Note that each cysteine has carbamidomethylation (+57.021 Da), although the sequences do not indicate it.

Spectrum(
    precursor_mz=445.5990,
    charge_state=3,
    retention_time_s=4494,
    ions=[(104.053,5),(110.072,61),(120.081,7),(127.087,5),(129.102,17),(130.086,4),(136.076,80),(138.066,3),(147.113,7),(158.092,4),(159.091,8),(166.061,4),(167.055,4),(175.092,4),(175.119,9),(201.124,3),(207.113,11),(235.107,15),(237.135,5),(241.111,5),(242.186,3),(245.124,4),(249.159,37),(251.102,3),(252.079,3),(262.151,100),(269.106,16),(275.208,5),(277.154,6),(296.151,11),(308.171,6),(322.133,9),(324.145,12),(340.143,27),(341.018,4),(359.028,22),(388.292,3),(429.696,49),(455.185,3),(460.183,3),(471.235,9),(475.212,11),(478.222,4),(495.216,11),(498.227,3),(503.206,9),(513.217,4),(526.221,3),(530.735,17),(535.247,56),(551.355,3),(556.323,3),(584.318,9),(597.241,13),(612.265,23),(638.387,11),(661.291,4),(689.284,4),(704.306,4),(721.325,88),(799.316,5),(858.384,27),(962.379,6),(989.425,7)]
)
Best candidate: VHAYIISYLKK 0.99
Modifications: none | Calculated mass: 1333.7758 Da | Intensity explained: 24% | Precursor neutral mass: 1333.775 Da | Order not fixed by the main ion series: V1-H2
Assignments:
- 147.113: y1
- 275.208: y2
- 388.292: y3
- 551.355: y4
- 638.387: y5
- 237.135: b2
- 308.171: b3
- 471.235: b4
- 584.318: b5
- 129.102: y1-H2O
- 130.086: y1-NH3
- 556.323: a5
- 110.072: immonium H
- 136.076: immonium Y
Probably mixed in: IYAMHWGTDSR (3+, m/z 446.21): y1 175.119, y2 262.151, b2 277.154, y4 478.222, y5 535.247, y6 721.325, y7 858.384, y8 989.425

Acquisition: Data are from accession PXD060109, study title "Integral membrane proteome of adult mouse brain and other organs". Sample organism: Mus musculus. Digestion enzyme: trypsin.